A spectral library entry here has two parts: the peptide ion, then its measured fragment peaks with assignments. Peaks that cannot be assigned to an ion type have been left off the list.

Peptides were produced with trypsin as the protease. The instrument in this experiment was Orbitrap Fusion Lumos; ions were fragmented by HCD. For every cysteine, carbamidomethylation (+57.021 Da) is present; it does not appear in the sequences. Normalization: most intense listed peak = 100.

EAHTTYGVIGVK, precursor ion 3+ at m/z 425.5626
[136.08, 100] = Y immonium
[147.11, 64] = y1
[246.18, 16] = y2
[303.20, 61] = y3
[327.20, 17] = internal GVIG
[416.29, 91] = y4
[515.35, 23] = y5
[522.23, 21] = b5-H2O
[572.38, 44] = y6
[742.32, 35] = b7-H2O
[760.32, 23] = b7
Assignment confidence: 99%